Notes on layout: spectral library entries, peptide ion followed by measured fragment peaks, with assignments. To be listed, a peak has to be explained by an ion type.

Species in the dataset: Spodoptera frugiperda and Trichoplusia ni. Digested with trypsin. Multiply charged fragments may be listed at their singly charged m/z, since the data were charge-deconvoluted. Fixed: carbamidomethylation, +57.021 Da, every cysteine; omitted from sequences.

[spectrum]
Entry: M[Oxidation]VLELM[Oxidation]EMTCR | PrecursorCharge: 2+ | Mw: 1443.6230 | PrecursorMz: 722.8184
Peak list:
133.04[4] C(cam) immonium; 158.09[3] y1-NH3; 175.12[23] y1; 183.11[9] b2-CH4SO; 215.14[9] internal LE-CO
219.12[100] a2; 243.13[11] internal LE; 247.11[38] b2; 296.20[15] b3-CH4SO; 335.15[6] y2
342.19[4] b3-H2O; 360.19[33] b3; 419.17[4] y3-NH3; 425.24[4] b4-CH4SO; 436.20[12] y3
489.24[5] b4; 567.24[19] y4; 696.28[20] y5; 779.32[26] y6-CH4SO; 843.31[13] y6
892.40[36] y7-CH4SO; 956.40[16] y7; 1021.44[45] y8-CH4SO; 1067.42[5] y8-H2O; 1085.44[13] y8
1134.53[53] y9-CH4SO; 1198.53[17] y9
Match probability: 0.99

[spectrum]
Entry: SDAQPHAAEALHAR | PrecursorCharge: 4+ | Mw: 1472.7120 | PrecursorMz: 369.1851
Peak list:
110.07[100] H immonium; 112.09[6] R-NH3 immonium; 115.09[13] internal AA-CO; 143.08[10] internal AA; 158.09[10] y1-NH3
159.08[25] internal DA-CO; 175.07[25] a2; 175.12[48] y1; 181.11[10] internal HA-CO; 187.07[16] internal DA
192.11[24] y3 2+; 200.10[11] internal AQ; 203.07[20] b2; 207.12[14] internal PH-CO; 209.10[28] internal HA
235.12[56] internal PH; 246.16[25] y2; 383.21[34] y3; 496.30[11] y4; 506.24[7] internal PHAAE
567.34[22] y5; 577.27[7] internal PHAAEA; 678.37[6] y6-H2O; 696.38[21] y6; 767.42[38] y7
838.45[67] y8; 975.51[73] y9; 1072.57[31] y10; 1183.60[18] y11-NH3
Match probability: 0.99